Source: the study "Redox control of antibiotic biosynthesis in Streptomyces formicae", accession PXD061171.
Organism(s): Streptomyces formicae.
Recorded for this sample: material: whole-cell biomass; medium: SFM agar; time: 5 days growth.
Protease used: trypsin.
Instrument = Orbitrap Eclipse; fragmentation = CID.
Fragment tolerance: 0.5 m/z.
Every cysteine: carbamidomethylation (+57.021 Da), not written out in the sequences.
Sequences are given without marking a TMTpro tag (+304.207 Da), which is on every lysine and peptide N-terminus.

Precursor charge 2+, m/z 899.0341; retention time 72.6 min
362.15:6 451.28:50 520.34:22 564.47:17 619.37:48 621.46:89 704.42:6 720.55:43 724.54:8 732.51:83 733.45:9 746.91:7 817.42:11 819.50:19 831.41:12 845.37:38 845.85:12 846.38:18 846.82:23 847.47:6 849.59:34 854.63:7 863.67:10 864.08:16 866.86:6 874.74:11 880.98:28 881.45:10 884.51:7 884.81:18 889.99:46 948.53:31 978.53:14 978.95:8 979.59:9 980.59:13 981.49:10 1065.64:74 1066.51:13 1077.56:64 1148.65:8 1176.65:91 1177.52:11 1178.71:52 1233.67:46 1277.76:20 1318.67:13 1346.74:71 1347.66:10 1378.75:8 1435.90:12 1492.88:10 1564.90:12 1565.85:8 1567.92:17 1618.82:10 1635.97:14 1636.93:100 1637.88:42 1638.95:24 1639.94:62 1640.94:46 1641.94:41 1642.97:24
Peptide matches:
#1 GGTVISEEVGLK, probability 0.99
Mods: only the fixed ones; Mass error: -0.2 ppm; Share of listed intensity explained: 58%; Bond coverage: 11 of 11; Precursor neutral mass: 1796.054 Da; Order taken from the database: none
Fragment ions: 451.28 y1 | 564.47 y2 | 621.46 y3 | 720.55 y4 | 849.59 y5 | 978.53 y6 | 1065.64 y7 | 1178.71 y8 | 1277.76 y9 | 1378.75 y10 | 1435.90 y11 | 362.15 b1 | 520.34 b3 | 619.37 b4 | 732.51 b5 | 819.50 b6 | 948.53 b7 | 1077.56 b8 | 1176.65 b9 | 1233.67 b10 | 1346.74 b11 | 704.42 a5 | 1148.65 a9 | 889.99 precursor-H2O^2 | 733.45 b5 M+1 | 1066.51 y7 M+1 | 1177.52 b9 M+1 | 1347.66 b11 M+1